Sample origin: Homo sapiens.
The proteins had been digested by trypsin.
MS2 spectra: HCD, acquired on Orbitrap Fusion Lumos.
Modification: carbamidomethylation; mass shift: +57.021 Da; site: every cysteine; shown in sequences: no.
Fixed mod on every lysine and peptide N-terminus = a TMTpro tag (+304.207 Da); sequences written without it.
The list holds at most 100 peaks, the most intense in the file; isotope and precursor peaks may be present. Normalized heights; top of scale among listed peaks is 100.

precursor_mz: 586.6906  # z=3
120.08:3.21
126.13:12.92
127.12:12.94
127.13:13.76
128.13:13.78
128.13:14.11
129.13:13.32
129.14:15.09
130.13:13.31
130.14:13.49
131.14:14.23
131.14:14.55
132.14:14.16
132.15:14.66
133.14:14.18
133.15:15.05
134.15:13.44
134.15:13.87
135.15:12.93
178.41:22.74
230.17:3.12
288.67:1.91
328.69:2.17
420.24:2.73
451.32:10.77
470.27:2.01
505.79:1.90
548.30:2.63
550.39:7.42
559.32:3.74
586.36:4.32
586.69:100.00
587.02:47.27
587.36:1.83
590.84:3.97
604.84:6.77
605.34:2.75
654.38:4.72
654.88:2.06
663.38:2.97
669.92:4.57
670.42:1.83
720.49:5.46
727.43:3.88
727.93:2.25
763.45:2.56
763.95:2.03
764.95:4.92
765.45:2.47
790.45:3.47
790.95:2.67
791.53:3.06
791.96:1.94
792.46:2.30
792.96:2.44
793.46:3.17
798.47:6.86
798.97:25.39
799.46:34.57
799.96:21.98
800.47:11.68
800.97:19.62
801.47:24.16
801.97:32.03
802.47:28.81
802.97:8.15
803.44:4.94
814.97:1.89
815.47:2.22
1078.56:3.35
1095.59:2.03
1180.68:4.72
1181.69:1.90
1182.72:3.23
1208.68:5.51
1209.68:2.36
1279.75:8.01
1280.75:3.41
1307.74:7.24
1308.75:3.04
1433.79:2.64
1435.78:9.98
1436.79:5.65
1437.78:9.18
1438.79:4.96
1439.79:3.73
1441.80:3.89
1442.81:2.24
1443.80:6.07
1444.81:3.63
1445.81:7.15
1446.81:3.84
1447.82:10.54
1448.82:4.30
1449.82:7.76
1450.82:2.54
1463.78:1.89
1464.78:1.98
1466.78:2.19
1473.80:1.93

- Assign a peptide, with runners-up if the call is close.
  DRPFFAGLVK, firm

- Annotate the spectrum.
  immonium F = 120.08, reporter = 126.13, reporter = 127.12, reporter = 127.13, reporter = 128.13, reporter = 128.13, reporter = 129.13, reporter = 129.14, reporter = 130.13, reporter = 130.14, reporter = 131.14, reporter = 131.14, reporter = 132.14, reporter = 132.15, reporter = 133.14, reporter = 133.15, reporter = 134.15, reporter = 134.15, reporter = 135.15, b2++ = 288.67, b3-NH3++ = 328.69, b1 = 420.24, y1 = 451.32, b7++ = 548.30, y2 = 550.39, b2-NH3 = 559.32, prec+++ = 586.69, prec+++ iso1 = 587.02, prec+++ iso2 = 587.36, b8++ = 604.84, b8++ iso1 = 605.34, b9++ = 654.38, b9++ iso1 = 654.88, y9++ = 669.92, y9++ iso1 = 670.42, y4 = 720.49, y5 = 791.53, b4-NH3 = 803.44, b7-NH3 = 1078.56, b7 = 1095.59, a8 = 1180.68, a8 iso1 = 1181.69, y8 = 1182.72, b8 = 1208.68, b8 iso1 = 1209.68, a9 = 1279.75, a9 iso1 = 1280.75, b9 = 1307.74, b9 iso1 = 1308.75